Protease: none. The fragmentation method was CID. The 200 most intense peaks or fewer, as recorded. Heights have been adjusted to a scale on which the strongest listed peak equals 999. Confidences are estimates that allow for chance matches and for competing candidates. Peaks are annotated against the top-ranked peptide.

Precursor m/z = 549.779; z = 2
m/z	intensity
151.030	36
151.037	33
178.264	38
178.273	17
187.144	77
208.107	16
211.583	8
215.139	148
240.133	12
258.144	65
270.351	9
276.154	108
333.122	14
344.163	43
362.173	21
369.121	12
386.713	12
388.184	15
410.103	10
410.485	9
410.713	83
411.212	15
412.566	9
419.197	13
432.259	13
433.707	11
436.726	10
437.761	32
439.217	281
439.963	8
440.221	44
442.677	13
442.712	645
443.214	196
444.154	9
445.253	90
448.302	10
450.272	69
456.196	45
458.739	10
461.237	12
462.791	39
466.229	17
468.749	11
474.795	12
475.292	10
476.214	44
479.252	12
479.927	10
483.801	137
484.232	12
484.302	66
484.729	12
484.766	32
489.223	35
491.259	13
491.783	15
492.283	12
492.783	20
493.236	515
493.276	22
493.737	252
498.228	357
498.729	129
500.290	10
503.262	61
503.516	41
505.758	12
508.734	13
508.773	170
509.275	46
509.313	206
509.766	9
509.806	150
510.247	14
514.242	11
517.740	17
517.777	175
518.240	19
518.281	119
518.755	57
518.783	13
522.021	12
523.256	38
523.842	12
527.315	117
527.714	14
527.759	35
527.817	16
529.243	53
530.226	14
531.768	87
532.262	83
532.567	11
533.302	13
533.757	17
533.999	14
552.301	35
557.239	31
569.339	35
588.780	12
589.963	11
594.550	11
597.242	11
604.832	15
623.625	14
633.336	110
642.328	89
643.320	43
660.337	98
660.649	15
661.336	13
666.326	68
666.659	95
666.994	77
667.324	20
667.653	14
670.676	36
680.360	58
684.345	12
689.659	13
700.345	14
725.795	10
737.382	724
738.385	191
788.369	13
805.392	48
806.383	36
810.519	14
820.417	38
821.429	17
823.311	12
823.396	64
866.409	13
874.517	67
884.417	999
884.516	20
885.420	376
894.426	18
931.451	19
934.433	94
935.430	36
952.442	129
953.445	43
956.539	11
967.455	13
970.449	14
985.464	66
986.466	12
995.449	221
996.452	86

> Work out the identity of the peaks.
187.144 a2
215.139 b2
258.144 y2-H2O
276.154 y2
333.122 int. M[Oxidation]GQ
344.163 b3-H2O
362.173 b3
410.713 y7-CH4SO++
411.212 y7-CH4SO++ isotope
419.197 b4
433.707 y7-H2O++
439.217 y3
440.221 y3 isotope
442.712 y7++
443.214 y7++ isotope
461.237 y8-CH4SO++
484.232 y8-H2O++
484.729 y8-H2O++ isotope
493.236 y8++
493.737 y8++ isotope
517.777 parent-CH4SO++
518.281 parent-CH4SO++ isotope
518.783 parent-CH4SO++ 2nd isotope
529.243 b5-H2O
530.226 b5-NH3
552.301 y4
642.328 b6-H2O
660.337 b6
661.336 b6 isotope
680.360 y5
737.382 y6
738.385 y6 isotope
805.392 b7-H2O
820.417 y7-CH4SO
823.396 b7
866.409 y7-H2O
884.417 y7
885.420 y7 isotope
934.433 b8-H2O
935.430 b8-H2O isotope
952.442 b8
953.445 b8 isotope
967.455 y8-H2O
985.464 y8
986.466 y8 isotope

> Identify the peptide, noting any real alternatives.
* LTM[Oxidation]GQLYEK, 0.99

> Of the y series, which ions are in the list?
y2, y3, y4, y5, y6, y7 and y8.

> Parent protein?
Gamma-aminobutyric acid receptor-associated protein-like 2 (GABARAPL2, P60520), residues 89 to 97.